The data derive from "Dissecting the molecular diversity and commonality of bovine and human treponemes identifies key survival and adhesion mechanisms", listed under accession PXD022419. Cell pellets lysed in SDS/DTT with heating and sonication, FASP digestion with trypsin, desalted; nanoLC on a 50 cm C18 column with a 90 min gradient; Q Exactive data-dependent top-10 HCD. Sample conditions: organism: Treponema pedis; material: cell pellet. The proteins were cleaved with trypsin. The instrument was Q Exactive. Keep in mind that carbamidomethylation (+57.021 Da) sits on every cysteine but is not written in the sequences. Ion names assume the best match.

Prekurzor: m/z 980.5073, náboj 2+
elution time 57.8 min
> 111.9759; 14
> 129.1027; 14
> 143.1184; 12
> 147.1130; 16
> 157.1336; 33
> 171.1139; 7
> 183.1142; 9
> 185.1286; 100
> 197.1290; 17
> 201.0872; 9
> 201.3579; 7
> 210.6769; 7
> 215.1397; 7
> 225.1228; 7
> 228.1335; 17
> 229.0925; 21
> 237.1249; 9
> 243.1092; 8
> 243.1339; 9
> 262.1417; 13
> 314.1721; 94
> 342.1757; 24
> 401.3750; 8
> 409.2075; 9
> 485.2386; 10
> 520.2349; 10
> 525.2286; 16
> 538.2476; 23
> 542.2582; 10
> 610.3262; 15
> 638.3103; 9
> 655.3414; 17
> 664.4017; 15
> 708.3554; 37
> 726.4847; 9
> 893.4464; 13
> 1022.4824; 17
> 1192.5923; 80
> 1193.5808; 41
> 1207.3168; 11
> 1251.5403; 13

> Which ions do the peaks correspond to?
147.11 y1; 262.14 y2; 409.21 y3; 538.25 y4; 708.36 y6; 893.45 y8; 1022.48 y9; 1192.59 y11; 185.13 b2; 314.17 b3; 655.34 b6; 129.10 y1-H2O; 520.23 y4-H2O; 638.31 b6-NH3; 157.13 a2; 143.12 int. IG-CO; 171.11 int. IG; 201.09 int. AE; 215.14 int. EI-CO; 225.12 int. EI-H2O; 228.13 int. IN; 229.09 int. NN; 243.11 int. NAG; 243.13 int. EI; 342.18 int. INN

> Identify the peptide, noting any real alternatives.
IAEINNIGLENAGIEFDK (prob. 99%)

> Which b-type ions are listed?
b2, b3 and b6.

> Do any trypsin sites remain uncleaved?
No missed sites.

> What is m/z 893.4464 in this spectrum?
That peak, m/z 893.4464, is y8: the last 8 residues (NAGIEFDK), charge 1+.